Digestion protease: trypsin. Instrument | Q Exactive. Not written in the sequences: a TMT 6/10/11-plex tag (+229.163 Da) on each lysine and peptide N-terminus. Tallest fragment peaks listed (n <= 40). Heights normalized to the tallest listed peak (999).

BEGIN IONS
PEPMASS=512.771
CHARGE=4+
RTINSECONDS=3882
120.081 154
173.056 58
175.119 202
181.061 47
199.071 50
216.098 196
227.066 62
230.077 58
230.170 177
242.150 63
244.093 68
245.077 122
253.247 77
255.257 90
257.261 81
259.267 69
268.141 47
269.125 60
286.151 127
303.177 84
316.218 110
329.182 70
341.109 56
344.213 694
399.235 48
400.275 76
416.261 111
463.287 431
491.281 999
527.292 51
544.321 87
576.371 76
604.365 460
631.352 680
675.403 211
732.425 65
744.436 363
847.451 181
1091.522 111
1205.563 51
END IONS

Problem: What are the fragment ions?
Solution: y1 175.119; y2 303.177; y3 416.261; y4 544.321; y5 631.352; y6 744.436; b1 344.213; b2 491.281; b3 604.365; b4 675.403; b5 732.425; b6 847.451; b8 1091.522; b9 1205.563; y2-NH3 286.151; y3-NH3 399.235; y4-NH3 527.292; a1 316.218; a2 463.287; a3 576.371; internal GD 173.056; internal SQ 216.098; internal DE-H2O 227.066; internal DN 230.077; internal QI 242.150; internal AGD 244.093; internal DE 245.077; internal ISQ 329.182; imm(F) 120.081; cleaved tag 230.170

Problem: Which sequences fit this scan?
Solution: NFLAGDEDNVISQIQR
Estimated probability: 99%
Other candidates: nothing close

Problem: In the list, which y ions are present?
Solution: y1, y2, y3, y4, y5 and y6.

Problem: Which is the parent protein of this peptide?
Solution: Vicilin (P13918, Pisum sativum), residues 396 to 411; it is shared, with other genes numbering 3.

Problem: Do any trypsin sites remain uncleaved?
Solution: It has none.

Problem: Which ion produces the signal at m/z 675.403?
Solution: At m/z 675.403: b4, corresponding to the first 4 residues (NFLA), charge 1+.